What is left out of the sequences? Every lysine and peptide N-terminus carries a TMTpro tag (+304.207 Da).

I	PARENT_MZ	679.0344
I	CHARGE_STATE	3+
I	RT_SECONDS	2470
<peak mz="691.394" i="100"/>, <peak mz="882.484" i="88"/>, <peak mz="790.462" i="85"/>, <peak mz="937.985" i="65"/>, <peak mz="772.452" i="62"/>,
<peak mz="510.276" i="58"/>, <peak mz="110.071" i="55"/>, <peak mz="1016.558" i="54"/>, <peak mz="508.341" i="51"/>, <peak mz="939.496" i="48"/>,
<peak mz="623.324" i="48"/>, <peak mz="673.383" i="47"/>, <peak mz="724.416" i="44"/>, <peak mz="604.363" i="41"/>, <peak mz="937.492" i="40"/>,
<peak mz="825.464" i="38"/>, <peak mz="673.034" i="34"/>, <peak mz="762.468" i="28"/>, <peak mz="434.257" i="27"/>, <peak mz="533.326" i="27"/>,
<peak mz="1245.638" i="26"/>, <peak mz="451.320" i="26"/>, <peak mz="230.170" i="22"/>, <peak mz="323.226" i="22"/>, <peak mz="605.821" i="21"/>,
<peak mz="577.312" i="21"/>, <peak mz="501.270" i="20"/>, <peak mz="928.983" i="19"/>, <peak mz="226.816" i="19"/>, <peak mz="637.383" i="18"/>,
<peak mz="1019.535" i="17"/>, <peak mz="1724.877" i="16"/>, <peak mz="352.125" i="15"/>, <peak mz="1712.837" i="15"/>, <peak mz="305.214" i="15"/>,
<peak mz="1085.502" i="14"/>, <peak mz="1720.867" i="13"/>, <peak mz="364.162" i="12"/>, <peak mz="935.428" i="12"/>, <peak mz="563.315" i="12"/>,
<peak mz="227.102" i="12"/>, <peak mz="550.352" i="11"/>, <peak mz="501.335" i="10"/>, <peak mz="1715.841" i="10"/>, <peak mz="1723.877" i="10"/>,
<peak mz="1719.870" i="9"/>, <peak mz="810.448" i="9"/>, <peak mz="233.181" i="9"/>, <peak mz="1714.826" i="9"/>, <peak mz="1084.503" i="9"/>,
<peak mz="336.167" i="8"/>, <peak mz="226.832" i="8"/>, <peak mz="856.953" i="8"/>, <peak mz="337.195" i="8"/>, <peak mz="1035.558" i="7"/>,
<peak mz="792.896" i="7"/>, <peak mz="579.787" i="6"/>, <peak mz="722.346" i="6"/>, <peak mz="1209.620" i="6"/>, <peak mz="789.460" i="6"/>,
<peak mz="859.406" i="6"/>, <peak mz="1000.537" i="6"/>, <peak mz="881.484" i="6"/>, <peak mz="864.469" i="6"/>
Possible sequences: {"EVASVPEHGTSEGK": "near certain, 99%"}
Modifications: only the fixed ones | Calculated mass: 2034.0879 Da | Matched intensity: 69% | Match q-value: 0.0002 | Protein: A rare lipoprotein A (rlpA, Q6MI39) | Protein positions: 59-72 | Precursor neutral mass: 2034.081 Da
Peak annotations: y1+ = 451.320 | y2+ = 508.341 | y3+ = 637.383 | y4+ = 724.416 | y5+ = 825.464 | y6+ = 882.484 | y7+ = 1019.535 | y7++ = 510.276 | y9+ = 1245.638 | y9++ = 623.324 | b1+ = 434.257 | b2+ = 533.326 | b3+ = 604.363 | b4+ = 691.394 | b5+ = 790.462 | b7+ = 1016.558 | b8++ = 577.312 | b9++ = 605.821 | b13++ = 792.896 | y6-H2O+ = 864.469 | y7-H2O++ = 501.270 | b4-H2O+ = 673.383 | b5-H2O+ = 772.452 | a5+ = 762.468 | p-H2O+++ = 673.034 | int PE = 227.102 | int PEH = 364.162 | immonium H = 110.071 | whole tag = 305.214

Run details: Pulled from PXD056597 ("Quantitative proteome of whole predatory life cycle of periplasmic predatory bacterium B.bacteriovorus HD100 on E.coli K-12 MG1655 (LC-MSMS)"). The sample was prepared from Bdellovibrio bacteriovorus HD100. The sample: strain: HD100 and K-12 MG1655; material: cell pellet; genotype: wild type; medium: Ca/HEPES buffer. Proteins were proteolysed with trypsin. The instrument in this experiment was Orbitrap Fusion Lumos.